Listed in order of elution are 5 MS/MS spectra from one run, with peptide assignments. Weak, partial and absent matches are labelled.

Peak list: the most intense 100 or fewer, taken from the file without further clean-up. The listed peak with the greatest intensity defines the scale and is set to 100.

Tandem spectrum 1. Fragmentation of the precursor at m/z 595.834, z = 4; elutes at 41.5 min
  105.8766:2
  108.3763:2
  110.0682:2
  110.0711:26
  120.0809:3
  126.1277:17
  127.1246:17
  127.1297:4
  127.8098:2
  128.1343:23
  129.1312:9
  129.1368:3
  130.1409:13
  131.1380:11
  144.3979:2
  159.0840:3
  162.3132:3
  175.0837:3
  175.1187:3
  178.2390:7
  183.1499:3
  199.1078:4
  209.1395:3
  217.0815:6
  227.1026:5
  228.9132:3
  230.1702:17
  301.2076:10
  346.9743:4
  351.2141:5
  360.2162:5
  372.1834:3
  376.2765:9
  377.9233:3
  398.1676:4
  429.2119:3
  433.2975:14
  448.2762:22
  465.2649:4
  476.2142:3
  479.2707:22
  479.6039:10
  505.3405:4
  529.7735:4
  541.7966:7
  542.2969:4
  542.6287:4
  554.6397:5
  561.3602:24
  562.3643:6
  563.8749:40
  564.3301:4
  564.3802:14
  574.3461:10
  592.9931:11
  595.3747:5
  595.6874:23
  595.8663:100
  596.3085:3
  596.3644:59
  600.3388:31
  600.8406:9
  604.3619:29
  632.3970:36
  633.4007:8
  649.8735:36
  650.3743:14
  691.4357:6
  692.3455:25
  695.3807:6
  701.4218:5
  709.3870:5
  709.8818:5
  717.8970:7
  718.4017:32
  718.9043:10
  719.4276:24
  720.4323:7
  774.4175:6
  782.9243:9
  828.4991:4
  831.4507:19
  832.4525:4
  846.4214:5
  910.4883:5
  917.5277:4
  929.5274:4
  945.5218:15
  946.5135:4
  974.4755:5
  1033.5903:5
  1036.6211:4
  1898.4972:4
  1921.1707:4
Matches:
* [TMT6plex]-AFLASPEHVNRPIN[Deamidated]GNGK[TMT6plex] - 80%
Fragment assignments: b4 at 632.3970, y10++ at 649.8735, y11++ at 718.4017, y9++ at 600.3388, y4 at 604.3619, imm(H) at 110.0711, b5 at 719.4276, b3 at 561.3602, reporter ion at 128.1343, y11+++ at 479.2707, b2 at 448.2762, y13++ at 831.4507, reporter ion at 127.1246, whole tag at 230.1702, reporter ion at 126.1277, b7 at 945.5218, y10++ 13C at 650.3743, y2 at 433.2975, reporter ion at 130.1409, reporter ion at 131.1380, b14+++ at 592.9931, y11+++ 13C at 479.6039, b1 at 301.2076, y11++ 13C at 718.9043, y12++ at 782.9243, y1 at 376.2765, y9++ 13C at 600.8406, reporter ion at 129.1312, b4 13C at 633.4007, b8++ at 541.7966, b5 13C at 720.4323, y12-NH3++ at 774.4175, b3 13C at 562.3643, a5 at 691.4357, b5-H2O at 701.4218, int(PE) at 227.1026, y15++ at 910.4883, a7 at 917.5277, y7++ at 465.2649, int(PE-CO) at 199.1078, y7 at 929.5274, b8++ 13C at 542.2969, reporter ion at 127.1297, imm(F) at 120.0809, reporter ion at 129.1368

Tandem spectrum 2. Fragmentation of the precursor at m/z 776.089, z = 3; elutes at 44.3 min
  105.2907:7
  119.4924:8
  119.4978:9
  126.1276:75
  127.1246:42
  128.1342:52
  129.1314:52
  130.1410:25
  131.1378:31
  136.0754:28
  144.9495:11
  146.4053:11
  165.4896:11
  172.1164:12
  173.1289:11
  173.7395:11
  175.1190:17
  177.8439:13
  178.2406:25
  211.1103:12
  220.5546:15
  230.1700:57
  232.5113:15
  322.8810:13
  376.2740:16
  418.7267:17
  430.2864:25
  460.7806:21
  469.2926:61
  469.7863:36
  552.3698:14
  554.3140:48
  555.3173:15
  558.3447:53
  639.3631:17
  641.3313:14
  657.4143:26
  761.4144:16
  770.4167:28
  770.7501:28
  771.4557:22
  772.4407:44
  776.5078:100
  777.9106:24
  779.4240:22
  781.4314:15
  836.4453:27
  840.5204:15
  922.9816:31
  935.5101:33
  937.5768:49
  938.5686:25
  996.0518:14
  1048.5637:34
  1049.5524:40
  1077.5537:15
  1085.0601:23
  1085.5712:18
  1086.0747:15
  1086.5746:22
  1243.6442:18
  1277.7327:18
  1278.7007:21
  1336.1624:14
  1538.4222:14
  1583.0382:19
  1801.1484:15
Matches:
* [TMT6plex]-SIQVN[Deamidated]YNPNEPPK[TMT6plex]PNR - 98%
Modified residues: a TMT 6/10/11-plex tag on the N-terminus, deamidation on N5 and a TMT 6/10/11-plex tag on K13
Elemental formula: C97[13C]8H166N26[15N]2O31
Fragment assignments: reporter ion at 126.1276, y6++ at 469.2926, whole tag at 230.1700, b3 at 558.3447, reporter ion at 129.1314, reporter ion at 128.1342, y6 at 937.5768, b5 at 772.4407, reporter ion at 127.1246, b7 at 1049.5524, b6 at 935.5101, reporter ion at 131.1378, imm(Y) at 136.0754, prec-NH3+++ 13C at 770.7501, prec-NH3+++ at 770.4167, b4 at 657.4143, b2 at 430.2864, reporter ion at 130.1410, y11++ at 777.9106, y6-NH3++ at 460.7806, y1 at 175.1190, y9++ at 639.3631, y5 at 840.5204, int(PPK[TMT6plex]) at 552.3698

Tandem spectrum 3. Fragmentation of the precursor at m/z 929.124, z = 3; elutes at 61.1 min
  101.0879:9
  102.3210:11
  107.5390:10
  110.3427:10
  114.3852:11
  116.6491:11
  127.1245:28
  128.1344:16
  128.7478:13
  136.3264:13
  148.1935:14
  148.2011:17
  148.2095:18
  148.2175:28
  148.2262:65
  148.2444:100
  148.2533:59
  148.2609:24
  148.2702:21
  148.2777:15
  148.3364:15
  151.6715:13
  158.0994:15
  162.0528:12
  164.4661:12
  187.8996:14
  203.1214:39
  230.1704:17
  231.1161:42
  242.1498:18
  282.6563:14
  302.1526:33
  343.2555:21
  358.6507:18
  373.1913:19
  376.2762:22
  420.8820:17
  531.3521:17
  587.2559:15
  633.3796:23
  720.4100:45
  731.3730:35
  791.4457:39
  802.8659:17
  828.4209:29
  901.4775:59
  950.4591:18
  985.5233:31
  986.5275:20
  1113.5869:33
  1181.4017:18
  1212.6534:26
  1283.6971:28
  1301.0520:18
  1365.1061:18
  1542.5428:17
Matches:
* MVAAATNNLC[Carbamidomethyl]EAANAAVQGHASQEK[TMT6plex] - 99%
Modified residues: carbamidomethylation on C10 and a TMT 6/10/11-plex tag on K25
Elemental formula: C111[13C]4H190N35[15N]O40S2
Fragment assignments: y4 at 720.4100, b2 at 231.1161, a2 at 203.1214, y5 at 791.4457, b3 at 302.1526, y8 at 1113.5869, y7 at 985.5233, y10 at 1283.6971, reporter ion at 127.1245, y9 at 1212.6534, y3 at 633.3796, y1 at 376.2762, y7 13C at 986.5275, b4 at 373.1913, int(VAA) at 242.1498, y16++ at 950.4591, whole tag at 230.1704, reporter ion at 128.1344

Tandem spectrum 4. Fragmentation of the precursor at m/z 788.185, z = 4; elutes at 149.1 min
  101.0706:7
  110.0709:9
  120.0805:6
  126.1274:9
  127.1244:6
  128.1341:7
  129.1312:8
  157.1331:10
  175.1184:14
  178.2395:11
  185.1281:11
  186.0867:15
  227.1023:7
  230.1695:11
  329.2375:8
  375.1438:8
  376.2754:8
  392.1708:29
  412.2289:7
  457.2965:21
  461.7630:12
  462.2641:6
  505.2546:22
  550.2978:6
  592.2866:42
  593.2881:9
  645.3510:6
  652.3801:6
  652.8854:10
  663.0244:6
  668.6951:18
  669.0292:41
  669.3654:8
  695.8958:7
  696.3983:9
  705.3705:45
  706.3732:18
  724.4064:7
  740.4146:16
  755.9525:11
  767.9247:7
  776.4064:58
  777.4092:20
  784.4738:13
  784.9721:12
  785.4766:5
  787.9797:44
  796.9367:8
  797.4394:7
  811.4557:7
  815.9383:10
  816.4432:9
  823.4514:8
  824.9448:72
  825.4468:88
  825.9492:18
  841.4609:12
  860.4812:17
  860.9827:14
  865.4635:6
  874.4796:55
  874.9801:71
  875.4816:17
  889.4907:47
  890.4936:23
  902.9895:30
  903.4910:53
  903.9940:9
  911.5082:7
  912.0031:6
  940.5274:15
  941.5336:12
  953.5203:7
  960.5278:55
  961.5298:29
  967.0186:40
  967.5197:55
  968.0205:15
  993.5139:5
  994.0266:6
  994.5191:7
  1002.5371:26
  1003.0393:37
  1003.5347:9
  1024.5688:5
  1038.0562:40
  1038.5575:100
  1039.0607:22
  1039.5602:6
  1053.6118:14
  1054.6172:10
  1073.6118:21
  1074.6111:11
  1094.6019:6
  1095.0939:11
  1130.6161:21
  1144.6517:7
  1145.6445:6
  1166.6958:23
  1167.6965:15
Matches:
* [TMT6plex]-VQPGETVLIHSGSGGVGQAAIAIALSLGC[Carbamidomethyl]R selected as M+2 - 99%
Modified residues: a TMT 6/10/11-plex tag on the N-terminus and carbamidomethylation on C29
Elemental formula: C133[13C]4H232N39[15N]O42S
Fragment assignments: b20++ 13C at 1038.5575, b15++ 13C at 825.4468, b15++ at 824.9448, b16++ 13C at 874.9801, y7 at 776.4064, b18++ 13C at 967.5197, y9 at 960.5278, b16++ at 874.4796, b17++ 13C at 903.4910, y8 at 889.4907, y6 at 705.3705, y5 at 592.2866, b20++ at 1038.0562, b18++ at 967.0186, b19++ 13C at 1003.0393, b17++ at 902.9895, y3 at 392.1708, y9 13C at 961.5298, b19++ at 1002.5371, b9 at 1166.6958, y8 13C at 890.4936, y4 at 505.2546, b20++ 13C2 at 1039.0607, b2 at 457.2965, y10 at 1073.6118, y7 13C at 777.4092, b15++ 13C2 at 825.9492, y6 13C at 706.3732, b16++ 13C2 at 875.4816, b5 at 740.4146, int(GQ) at 186.0867, b7 at 940.5274, b9 13C at 1167.6965, b18++ 13C2 at 968.0205, b8 at 1053.6118, y1 at 175.1184, b6 at 841.4609, b7 13C at 941.5336, whole tag at 230.1695, int(AI) at 185.1281, b21++ 13C at 1095.0939, y10 13C at 1074.6111, int(AI-CO) at 157.1331, b8 13C at 1054.6172, b10++ 13C at 652.8854, b15-H2O++ at 815.9383, b19++ 13C2 at 1003.5347, imm(H) at 110.0709, b17++ 13C2 at 903.9940, y5 13C at 593.2881, reporter ion at 126.1274, b15-H2O++ 13C at 816.4432, b11++ 13C at 696.3983, b1 at 329.2375, y3-NH3 at 375.1438, reporter ion at 129.1312, b6-H2O at 823.4514, imm(Q) at 101.0706, y11 at 1144.6517, b11++ at 695.8958, b12++ at 724.4064, reporter ion at 128.1341, b13++ at 767.9247, y27+++ at 865.4635, b20++ 13C3 at 1039.5602, reporter ion at 127.1244, b10++ at 652.3801, b21++ at 1094.6019

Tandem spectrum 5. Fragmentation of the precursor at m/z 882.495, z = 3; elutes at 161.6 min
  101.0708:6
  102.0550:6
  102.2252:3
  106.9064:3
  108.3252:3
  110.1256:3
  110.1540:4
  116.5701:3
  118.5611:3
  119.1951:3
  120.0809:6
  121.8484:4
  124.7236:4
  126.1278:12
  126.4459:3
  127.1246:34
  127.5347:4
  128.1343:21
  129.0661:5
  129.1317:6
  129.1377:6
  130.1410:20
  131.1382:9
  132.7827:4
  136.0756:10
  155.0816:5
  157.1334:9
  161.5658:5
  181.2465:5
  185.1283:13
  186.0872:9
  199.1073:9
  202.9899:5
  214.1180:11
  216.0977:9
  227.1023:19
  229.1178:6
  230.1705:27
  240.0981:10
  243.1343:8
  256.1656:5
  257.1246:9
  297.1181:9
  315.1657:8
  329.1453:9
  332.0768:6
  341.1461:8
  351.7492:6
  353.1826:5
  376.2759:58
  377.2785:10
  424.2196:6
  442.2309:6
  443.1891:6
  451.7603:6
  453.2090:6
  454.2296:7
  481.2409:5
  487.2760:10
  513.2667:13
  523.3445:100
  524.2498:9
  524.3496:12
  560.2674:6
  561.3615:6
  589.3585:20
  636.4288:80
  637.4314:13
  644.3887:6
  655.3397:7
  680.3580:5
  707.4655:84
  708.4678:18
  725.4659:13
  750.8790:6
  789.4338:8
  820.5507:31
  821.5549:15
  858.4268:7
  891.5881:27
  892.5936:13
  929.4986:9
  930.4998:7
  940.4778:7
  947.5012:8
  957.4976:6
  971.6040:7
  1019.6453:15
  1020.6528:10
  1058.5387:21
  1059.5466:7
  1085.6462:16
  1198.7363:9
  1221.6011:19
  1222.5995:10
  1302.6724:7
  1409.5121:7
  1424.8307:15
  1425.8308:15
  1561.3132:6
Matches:
* VNTSSALANVDLALEQGAALALFK[TMT6plex] - 99%
Modified residues: a TMT 6/10/11-plex tag on K24
Elemental formula: C115[13C]4H198N29[15N]O37
Fragment assignments: y2 at 523.3445, y4 at 707.4655, y3 at 636.4288, y1 at 376.2759, reporter ion at 127.1246, y5 at 820.5507, whole tag at 230.1705, y6 at 891.5881, reporter ion at 128.1343, reporter ion at 130.1410, y4 13C at 708.4678, y8 at 1019.6453, y5 13C at 821.5549, y3 13C at 637.4314, int(AL) at 185.1283, y6 13C at 892.5936, reporter ion at 126.1278, y2 13C at 524.3496, b2 at 214.1180, y8 13C at 1020.6528, y1 13C at 377.2785, int(NT) at 216.0977, int(QGA) at 257.1246, int(NVD) at 329.1453, int(AN) at 186.0872, int(AL-CO) at 157.1334, reporter ion at 131.1382, int(LE) at 243.1343, b3 at 315.1657, b7-H2O at 655.3397, b10-NH3 at 940.4778, b9 at 858.4268, int(DL) at 229.1178, imm(E) at 102.0550, b6 at 560.2674, b10 at 957.4976, imm(F) at 120.0809, reporter ion at 129.1317, int(NVDL) at 442.2309, reporter ion at 129.1377, imm(Q) at 101.0708, int(GA) at 129.0661, int(ALA) at 256.1656

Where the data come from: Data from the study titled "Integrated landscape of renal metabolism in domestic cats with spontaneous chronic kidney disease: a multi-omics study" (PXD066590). The sample derives from Felis catus. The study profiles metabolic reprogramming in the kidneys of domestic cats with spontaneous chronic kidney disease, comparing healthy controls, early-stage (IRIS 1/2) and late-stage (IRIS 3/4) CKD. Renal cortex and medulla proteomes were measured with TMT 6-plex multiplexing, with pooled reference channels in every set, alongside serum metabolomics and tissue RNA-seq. Experimental condition: material: kidney medulla. The digesting enzyme was trypsin. Instrument | Orbitrap Fusion Lumos.